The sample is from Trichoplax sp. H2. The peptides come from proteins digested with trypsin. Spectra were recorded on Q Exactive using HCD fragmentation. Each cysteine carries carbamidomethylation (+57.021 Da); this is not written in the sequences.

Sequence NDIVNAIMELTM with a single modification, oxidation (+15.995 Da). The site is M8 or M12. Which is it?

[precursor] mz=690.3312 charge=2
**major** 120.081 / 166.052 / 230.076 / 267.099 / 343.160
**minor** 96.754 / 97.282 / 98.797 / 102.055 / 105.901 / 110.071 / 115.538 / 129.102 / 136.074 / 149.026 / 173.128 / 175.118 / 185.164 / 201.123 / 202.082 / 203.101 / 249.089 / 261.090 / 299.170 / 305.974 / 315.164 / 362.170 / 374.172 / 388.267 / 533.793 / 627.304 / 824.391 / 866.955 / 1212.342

M12 carries the modification: NDIVNAIMELTM(+15.99). Placement on M12 fits y1 at 166.052 and y2 at 267.099; placement on M8 does not.

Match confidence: 99%
Fragment annotation:
m/z 102.055: immonium E
m/z 166.052: y1
m/z 202.082: a2
m/z 203.101: y2-CH4SO
m/z 230.076: b2
m/z 249.089: y2-H2O
m/z 261.090: ME internal
m/z 267.099: y2
m/z 299.170: NAI internal
m/z 315.164: a3
m/z 343.160: b3
m/z 362.170: y3-H2O
m/z 374.172: IME internal
m/z 627.304: b6
m/z 824.391: y7